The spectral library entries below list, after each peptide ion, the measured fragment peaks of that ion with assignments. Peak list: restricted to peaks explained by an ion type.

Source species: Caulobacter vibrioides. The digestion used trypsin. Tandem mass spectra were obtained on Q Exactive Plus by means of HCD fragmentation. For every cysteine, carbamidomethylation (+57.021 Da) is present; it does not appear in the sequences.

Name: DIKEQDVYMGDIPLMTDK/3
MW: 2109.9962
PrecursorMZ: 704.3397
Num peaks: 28
147.113 12 y1
183.149 28 internal IP-CO
201.123 52 a2
211.144 40 internal IP
229.118 6 b2
262.139 18 y2
304.096 35 internal MGD
342.186 13 internal PLM
352.687 27 y6 2+
363.187 42 y3
365.174 16 b6 2+
400.711 13 y7-NH3 2+
467.161 16 internal YMGD
494.228 44 y4
501.227 14 internal KEQD
558.259 27 internal PLMTD
607.312 15 y5
614.324 29 b5
686.352 19 y6-H2O
729.339 57 b6
817.456 28 y7
828.410 51 b7
932.474 12 y8
989.495 100 y9
991.476 54 b8
1120.541 36 y10
1283.596 12 y11
1294.556 29 b11
Certainty: confident

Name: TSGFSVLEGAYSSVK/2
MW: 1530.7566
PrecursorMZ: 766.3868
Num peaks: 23
120.081 65 immonium F
129.102 15 y1-H2O
136.075 23 immonium Y
147.113 19 y1
161.092 32 a2
171.076 22 b2-H2O
177.102 18 internal GF-CO
189.087 41 b2
205.098 14 internal GF
228.098 62 b3-H2O
246.108 40 b3
274.119 12 internal SGF-H2O
292.129 24 internal SGF
333.212 12 y3
420.245 36 y4
561.265 16 b6-H2O
583.306 21 y5
711.369 57 y7
822.395 11 y8-H2O
840.407 61 y8
953.494 100 y9
1052.561 29 y10
1139.592 73 y11
Certainty: confident

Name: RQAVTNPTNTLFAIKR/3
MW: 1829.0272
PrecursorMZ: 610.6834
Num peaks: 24
171.112 19 internal AV
175.119 22 y1
198.087 6 internal TN-H2O
216.098 8 internal TN
254.150 15 internal AVT-H2O
272.160 5 internal AVT
295.138 6 internal TNP-H2O
313.150 5 internal TNP
317.705 5 y5 2+
455.275 19 b4
487.335 20 y4
533.274 13 b10-H2O 2+
542.278 7 b10 2+
556.318 5 b5
580.840 5 y10 2+
581.341 6 y10 2+ M+1
634.401 57 y5
653.340 5 b6-NH3
670.361 100 b6
747.487 20 y6
848.531 16 y7
962.575 44 y8
1063.612 5 y9
1160.664 5 y10
Certainty: confident